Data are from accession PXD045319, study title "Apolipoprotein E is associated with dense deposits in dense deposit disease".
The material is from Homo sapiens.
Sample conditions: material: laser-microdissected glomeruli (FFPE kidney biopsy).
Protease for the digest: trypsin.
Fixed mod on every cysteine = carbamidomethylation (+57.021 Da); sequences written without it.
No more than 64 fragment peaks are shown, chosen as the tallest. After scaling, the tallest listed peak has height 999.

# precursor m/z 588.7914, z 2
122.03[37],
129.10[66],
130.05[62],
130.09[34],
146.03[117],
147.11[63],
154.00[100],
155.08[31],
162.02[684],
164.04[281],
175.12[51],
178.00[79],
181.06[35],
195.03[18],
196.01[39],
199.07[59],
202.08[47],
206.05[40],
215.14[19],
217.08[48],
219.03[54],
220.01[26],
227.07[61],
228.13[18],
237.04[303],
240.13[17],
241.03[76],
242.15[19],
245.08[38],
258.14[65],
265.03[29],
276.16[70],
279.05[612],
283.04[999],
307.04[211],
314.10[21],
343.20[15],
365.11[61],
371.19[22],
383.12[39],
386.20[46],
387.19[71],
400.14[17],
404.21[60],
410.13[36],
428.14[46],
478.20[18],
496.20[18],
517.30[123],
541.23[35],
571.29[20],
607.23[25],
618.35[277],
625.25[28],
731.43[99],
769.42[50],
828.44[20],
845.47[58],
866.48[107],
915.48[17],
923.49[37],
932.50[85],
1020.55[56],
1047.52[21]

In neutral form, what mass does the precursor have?
The calculation (m/z − 1.00728) × 2 returns 1175.568 Da.

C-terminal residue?
K (lysine).

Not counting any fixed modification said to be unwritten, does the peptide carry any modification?
None.

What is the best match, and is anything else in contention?
EDSNLTLQEK
Probability: 99%
Other contenders: none found

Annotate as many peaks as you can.
129.10	y1-H2O
130.09	y1-NH3
147.11	y1
217.08	a2
227.07	b2-H2O
245.08	b2
258.14	y2-H2O
276.16	y2
314.10	b3-H2O
343.20	TLQ internal
371.19	LQE internal
386.20	y3-H2O
387.19	y3-NH3
404.21	y3
428.14	b4-H2O
517.30	y4
541.23	b5-H2O
618.35	y5
731.43	y6
828.44	y7-NH3
845.47	y7
915.48	y8-NH3
932.50	y8
1047.52	y9